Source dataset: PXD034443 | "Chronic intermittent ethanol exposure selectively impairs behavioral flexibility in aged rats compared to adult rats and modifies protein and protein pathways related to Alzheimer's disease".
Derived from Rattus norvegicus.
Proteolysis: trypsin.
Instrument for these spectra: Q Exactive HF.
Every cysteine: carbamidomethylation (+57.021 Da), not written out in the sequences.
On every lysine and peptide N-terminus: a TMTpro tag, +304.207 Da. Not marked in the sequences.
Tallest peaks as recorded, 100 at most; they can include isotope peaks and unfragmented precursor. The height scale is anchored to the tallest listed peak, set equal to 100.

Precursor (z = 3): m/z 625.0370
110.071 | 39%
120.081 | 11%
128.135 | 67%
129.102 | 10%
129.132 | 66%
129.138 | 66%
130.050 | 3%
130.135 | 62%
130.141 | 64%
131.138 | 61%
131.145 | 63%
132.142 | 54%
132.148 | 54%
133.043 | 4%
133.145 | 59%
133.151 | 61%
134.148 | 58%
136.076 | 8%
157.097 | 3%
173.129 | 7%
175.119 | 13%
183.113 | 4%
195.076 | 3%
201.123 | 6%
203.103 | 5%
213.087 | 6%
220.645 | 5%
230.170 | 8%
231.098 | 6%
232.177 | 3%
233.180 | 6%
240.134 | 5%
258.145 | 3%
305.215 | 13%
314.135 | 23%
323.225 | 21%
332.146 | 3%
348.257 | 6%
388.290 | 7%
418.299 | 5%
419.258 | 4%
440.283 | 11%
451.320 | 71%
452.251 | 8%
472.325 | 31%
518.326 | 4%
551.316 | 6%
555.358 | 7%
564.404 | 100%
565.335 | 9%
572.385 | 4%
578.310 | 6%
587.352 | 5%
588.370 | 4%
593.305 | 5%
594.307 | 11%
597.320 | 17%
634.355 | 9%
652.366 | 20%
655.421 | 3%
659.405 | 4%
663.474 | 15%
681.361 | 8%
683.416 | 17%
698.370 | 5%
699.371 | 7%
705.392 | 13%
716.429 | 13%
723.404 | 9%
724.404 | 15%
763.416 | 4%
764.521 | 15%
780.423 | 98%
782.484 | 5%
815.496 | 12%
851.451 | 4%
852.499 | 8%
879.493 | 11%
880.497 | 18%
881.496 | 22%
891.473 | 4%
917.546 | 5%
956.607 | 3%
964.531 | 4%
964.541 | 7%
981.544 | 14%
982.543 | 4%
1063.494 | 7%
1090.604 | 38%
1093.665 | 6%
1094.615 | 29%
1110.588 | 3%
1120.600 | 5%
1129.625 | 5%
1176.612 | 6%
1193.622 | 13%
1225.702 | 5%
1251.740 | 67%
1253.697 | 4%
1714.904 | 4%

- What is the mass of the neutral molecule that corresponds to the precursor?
  Take the m/z, subtract 1.00728, multiply what remains by 3, and you get 1872.089 Da.

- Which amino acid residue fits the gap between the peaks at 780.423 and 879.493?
  Here the gap is 99.070, a match for valine (V) with its residue mass of 99.068.

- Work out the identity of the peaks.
  - 564.404: y2
- 780.423: b5
- 451.320: y1
- 128.135: tag reporter
- 129.138: tag reporter
- 129.132: tag reporter
- 130.141: tag reporter
- 131.145: tag reporter
- 130.135: tag reporter
- 131.138: tag reporter
- 133.151: tag reporter
- 133.145: tag reporter
- 134.148: tag reporter
- 132.148: tag reporter
- 132.142: tag reporter
- 314.135: internal TET-H2O
- 652.366: b3
- 764.521: y4
- 663.474: y3
- 705.392: b4-H2O
- 305.215: cleaved tag
- 716.429: b5-CH4SO
- 815.496: b6-CH4SO
- 879.493: b6
- 634.355: b3-H2O
- 565.335: b2
- 723.404: b4
- 452.251: b1
- 240.134: internal GVT-H2O
- 659.405: b4-CH4SO
- 588.370: b3-CH4SO
- 258.145: internal GVT
- 332.146: internal TET

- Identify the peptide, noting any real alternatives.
  M(ox)LSAGVTETVLK
Assignment confidence: 0.99

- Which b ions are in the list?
  b1, b2, b3, b4, b5 and b6.

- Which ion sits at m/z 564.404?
  m/z 564.404 represents y2, namely the last 2 residues (LK), charge 1+.

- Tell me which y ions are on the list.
  y1, y2, y3 and y4.